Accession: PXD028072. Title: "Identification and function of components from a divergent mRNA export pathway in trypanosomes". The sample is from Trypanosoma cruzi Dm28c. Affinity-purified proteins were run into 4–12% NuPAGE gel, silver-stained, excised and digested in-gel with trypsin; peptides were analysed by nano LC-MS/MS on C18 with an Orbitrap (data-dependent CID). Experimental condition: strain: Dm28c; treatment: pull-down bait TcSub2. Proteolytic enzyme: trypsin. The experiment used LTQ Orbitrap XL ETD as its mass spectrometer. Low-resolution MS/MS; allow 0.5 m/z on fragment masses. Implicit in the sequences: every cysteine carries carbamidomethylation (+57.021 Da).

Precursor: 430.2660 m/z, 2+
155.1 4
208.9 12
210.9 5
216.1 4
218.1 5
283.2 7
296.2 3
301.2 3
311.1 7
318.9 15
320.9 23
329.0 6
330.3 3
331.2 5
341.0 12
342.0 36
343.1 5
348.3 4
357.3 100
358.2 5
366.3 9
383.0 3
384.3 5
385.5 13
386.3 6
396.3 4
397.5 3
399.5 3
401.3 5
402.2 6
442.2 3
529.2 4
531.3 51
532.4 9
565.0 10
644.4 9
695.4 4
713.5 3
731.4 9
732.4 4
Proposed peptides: {"AGSLLSLAK": 0.99}
Modified residues: none | Theoretical neutral mass: 858.5175 Da | Source protein: Nucleolar protein (TCDM_03142, V5BK67) | Residues: 284-292 | Species: Trypanosoma cruzi | Measured neutral mass: 858.517 Da | Order not shown by the fragments: A1-G2, A8-K9
Annotation:
218.1,y2
331.2,y3
531.3,y5
644.4,y6
731.4,y7
366.3,y7²⁺
216.1,b3
442.2,b5
529.2,b6
401.3,y4-NH3
357.3,y7-H2O²⁺
311.1,b4-H2O
695.4,b8-H2O
301.2,a4
532.4,y5 isotope
732.4,y7 isotope